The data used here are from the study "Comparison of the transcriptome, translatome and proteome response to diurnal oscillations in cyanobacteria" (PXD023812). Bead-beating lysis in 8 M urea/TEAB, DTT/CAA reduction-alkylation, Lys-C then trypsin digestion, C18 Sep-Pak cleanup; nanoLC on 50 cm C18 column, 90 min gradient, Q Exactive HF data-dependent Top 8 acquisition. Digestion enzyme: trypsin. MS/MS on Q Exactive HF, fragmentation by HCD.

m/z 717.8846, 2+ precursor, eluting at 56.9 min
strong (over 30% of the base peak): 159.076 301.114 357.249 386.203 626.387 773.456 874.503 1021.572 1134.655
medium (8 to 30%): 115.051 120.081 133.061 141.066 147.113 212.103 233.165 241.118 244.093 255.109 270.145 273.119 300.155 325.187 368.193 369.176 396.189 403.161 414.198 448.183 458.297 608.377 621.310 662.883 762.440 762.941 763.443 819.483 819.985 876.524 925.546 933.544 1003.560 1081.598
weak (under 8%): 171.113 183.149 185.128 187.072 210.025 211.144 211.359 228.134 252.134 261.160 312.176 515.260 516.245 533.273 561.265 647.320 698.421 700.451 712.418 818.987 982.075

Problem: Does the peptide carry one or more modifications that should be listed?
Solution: Yes. The peptide carries the following: deamidation on N3.

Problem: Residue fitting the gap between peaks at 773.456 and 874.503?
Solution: That is a gap of 101.047, so it matches threonine (T) (residue mass 101.048).

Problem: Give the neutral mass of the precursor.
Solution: By the relation M = (m/z − 1.00728) × 2, M is 1433.755 Da.

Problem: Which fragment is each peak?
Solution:
y1 +K	147.11
y3 +PI	357.25
y4 +T	458.30
y6 +PA	626.39
y7 +F	773.46
y8 +T	874.50
y9 +F	1021.57
y10 +L	1134.66
b2 +GG	115.05
b4 +N(+0.98)A	301.11
b5 +L	414.20
b6 +F	561.27
y6-H2O	608.38
y9-H2O	1003.56
b5-H2O	396.19
a4	273.12
a5	386.20
a6	533.27
int. N(+0.98)A-CO	159.08
int. PI-CO	183.15
int. AL	185.13
int. N(+0.98)A	187.07
int. PI	211.14
int. LF-CO	233.17
int. GN(+0.98)A	244.09
int. PAT-H2O	252.13
int. LF	261.16
int. PAT	270.15
int. N(+0.98)AL	300.16
imm F	120.08

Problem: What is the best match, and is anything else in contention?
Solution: GGN(+0.98)ALFTFPATPIK
Estimated confidence: almost certain

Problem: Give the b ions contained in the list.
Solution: b2, b4, b5 and b6.

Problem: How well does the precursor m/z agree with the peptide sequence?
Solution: Theoretical m/z = 717.8850, thus error = -0.6 ppm.

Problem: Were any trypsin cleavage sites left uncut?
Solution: No, none.